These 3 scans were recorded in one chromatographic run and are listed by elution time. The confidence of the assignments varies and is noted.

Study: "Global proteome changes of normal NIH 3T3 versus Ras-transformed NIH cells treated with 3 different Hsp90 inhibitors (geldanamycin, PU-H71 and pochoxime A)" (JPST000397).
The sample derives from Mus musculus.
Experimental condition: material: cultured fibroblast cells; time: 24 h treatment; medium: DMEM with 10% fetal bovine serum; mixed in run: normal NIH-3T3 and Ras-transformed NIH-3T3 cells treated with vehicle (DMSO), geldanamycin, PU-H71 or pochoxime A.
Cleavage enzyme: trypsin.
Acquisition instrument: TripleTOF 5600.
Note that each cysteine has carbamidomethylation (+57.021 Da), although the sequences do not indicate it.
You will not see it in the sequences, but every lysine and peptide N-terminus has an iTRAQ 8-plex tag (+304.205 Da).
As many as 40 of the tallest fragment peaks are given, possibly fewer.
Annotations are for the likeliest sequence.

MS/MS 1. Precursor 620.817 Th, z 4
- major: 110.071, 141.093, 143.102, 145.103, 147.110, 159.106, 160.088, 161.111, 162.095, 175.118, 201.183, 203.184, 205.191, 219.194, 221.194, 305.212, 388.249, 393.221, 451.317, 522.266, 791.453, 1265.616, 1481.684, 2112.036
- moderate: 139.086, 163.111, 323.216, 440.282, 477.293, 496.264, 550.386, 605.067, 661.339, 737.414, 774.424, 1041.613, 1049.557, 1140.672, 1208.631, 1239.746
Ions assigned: 175.118 y1+ | 1265.616 y10+ | 791.453 y6+ | 305.212 whole tag | 1481.684 y12+ | 522.266 y4+ | 393.221 y3+ | 661.339 y5-NH3+ | 774.424 y6-NH3+ | 1049.557 y8+
Top candidate: M[Oxidation]KDTDSEEEIREAFR
Confidence: firm
PTMs: oxidation on M1; Formula: C90[13C]14H170N28[15N]2O37S; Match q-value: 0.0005

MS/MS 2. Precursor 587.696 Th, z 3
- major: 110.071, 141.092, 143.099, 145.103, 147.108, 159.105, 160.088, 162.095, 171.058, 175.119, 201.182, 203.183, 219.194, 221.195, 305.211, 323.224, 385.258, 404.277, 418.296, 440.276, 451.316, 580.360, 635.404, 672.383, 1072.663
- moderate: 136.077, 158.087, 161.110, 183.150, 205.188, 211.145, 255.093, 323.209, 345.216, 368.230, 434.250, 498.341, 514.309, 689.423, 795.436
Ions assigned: 110.071 imm H | 305.211 whole tag | 175.119 y1+ | 1072.663 y9+ | 385.258 y3+ | 418.296 b1+ | 635.404 y5+ | 368.230 y3-NH3+ | 498.341 y4+ | 514.309 b6++ | 689.423 b3+ | 345.216 b3++
Top candidate: LRDPLQVHLPLR
Confidence: firm
PTMs: only the fixed ones; Formula: C73[13C]7H137N24[15N]O19; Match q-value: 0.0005

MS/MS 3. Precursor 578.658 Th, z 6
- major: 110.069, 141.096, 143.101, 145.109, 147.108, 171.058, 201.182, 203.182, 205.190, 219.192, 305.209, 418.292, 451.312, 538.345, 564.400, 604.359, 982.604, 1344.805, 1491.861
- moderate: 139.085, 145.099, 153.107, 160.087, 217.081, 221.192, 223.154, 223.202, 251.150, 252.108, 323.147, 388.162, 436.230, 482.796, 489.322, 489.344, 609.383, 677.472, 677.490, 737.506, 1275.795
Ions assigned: 604.359 b3+ | 451.312 y1+ | 418.292 b1+ | 982.604 y6-NH3+ | 564.400 y2+ | 305.209 whole tag | 110.069 imm H | 677.490 y3+ | 323.147 internal-ANH | 436.230 internal-LANH
Top candidate: LADVDKDGLLDDEEFALANHLIK
Confidence: tentative